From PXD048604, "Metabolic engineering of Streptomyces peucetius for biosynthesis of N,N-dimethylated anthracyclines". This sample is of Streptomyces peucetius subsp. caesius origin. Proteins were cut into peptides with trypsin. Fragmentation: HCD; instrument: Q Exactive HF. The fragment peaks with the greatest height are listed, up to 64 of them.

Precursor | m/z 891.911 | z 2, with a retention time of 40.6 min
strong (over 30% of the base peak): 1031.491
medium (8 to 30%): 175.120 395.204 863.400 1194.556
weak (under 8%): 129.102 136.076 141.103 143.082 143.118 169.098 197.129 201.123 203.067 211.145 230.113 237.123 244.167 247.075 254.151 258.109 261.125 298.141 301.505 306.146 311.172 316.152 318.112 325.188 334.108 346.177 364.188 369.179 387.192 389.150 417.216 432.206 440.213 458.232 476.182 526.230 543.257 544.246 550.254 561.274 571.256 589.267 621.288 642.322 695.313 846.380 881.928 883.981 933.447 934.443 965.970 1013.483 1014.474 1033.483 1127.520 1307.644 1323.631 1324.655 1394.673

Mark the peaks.
136.08 is imm Y, 141.10 is internal PA-CO, 143.08 is b2, 169.10 is internal PA, 175.12 is y1, 201.12 is internal SL, 203.07 is internal DS, 247.08 is internal MD, 261.13 is internal YP, 298.14 is internal DSL-H2O, 316.15 is internal DSL, 318.11 is internal AMD, 334.11 is internal MDS, 346.18 is internal SLY-H2O, 364.19 is internal SLY, 389.15 is b4, 395.20 is y3, 432.21 is y8^2, 476.18 is b5, 526.23 is internal PAGQDG, 561.27 is a6, 571.26 is b6-H2O, 589.27 is b6, 695.31 is y6, 846.38 is y8-NH3, 863.40 is y8, 934.44 is y9, 1013.48 is y10-H2O, 1014.47 is y10-NH3, 1031.49 is y10, 1127.52 is b12-H2O, 1194.56 is y11, 1307.64 is y12, 1394.67 is y13

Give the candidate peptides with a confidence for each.
AAMDSLYPAPAGQDGYR (confidence 99%)

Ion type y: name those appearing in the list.
y1, y3, y6, y8, y9, y10, y11, y12 and y13.

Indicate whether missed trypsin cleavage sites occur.
There are none.

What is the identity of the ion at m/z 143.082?
Ion: b2. m/z: 143.082. Corresponds to the first 2 residues (AA), charge 1+.